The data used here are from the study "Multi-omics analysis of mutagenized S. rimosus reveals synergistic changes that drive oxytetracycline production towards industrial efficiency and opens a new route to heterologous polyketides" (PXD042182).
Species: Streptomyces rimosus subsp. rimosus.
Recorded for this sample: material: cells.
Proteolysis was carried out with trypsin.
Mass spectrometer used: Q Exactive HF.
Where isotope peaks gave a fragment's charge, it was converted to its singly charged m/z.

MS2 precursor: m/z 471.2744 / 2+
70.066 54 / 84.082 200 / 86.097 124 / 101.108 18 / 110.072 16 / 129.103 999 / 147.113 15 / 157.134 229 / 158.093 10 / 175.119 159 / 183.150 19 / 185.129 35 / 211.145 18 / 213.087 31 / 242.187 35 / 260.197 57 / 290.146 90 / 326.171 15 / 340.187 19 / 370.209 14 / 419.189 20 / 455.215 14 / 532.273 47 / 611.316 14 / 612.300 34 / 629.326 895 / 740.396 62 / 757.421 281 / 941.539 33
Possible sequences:
- AIKPLEDR [99%]
PTMs: none
Calculated monoisotopic mass: 940.5342 Da
Precursor mass error: +0.1 ppm
Explained intensity: 68%
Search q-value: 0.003
Protein match: Co-chaperonin GroES (groS1, A0ABY3Z3U8)
Cleavage: one end was not made by the enzyme
Peak annotations: {"imm P": 70.066, "imm K-NH3": 84.082, "imm L/I": 86.097, "imm K": 101.108, "a2": 157.134, "y1-NH3": 158.093, "y1": 175.119, "internal-PL-CO": 183.150, "b2": 185.129, "internal-PL": 211.145, "internal-IK": 242.187, "y2": 290.146, "internal-PLE": 340.187, "y6-H2O 2+": 370.209, "y3": 419.189, "internal-PLED": 455.215, "y4": 532.273, "y5-H2O": 611.316, "y5-NH3": 612.300, "y5": 629.326, "y6-NH3": 740.396, "y6": 757.421, "prec": 941.539}